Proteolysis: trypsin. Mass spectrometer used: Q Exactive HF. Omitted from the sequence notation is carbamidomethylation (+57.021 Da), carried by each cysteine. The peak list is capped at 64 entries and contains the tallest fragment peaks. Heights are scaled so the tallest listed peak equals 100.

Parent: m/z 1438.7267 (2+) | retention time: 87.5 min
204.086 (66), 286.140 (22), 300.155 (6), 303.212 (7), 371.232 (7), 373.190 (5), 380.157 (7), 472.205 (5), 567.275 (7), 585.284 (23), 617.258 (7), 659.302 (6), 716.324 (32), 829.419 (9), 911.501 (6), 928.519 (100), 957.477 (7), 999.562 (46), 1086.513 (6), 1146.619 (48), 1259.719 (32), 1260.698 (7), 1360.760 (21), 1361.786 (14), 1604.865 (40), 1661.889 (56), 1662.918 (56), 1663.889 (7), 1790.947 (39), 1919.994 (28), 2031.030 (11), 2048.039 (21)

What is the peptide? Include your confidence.
1. VADIADMLQEEGPFTLFAPTNEALKR, very strong

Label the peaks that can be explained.
303.212: y2
928.519: y8
999.562: y9
1146.619: y10
1259.719: y11
1360.760: y12
1604.865: y14
1661.889: y15
1790.947: y16
1919.994: y17
2048.039: y18
286.140: b3
585.284: b6
716.324: b7
829.419: b8
957.477: b9
1086.513: b10
911.501: y8-NH3
2031.030: y18-NH3
567.275: b6-H2O
300.155: int. ADI
373.190: int. MLQ

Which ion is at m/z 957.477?
The signal at m/z 957.477 corresponds to b9, namely the first 9 residues (VADIADMLQ), charge 1+.

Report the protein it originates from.
FAS1 domain-containing protein (DPMN_084567, A0A9D3YET0), residues 658 to 683.

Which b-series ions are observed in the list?
b3, b6, b7, b8, b9 and b10.

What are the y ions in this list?
y2, y8, y9, y10, y11, y12, y14, y15, y16, y17 and y18.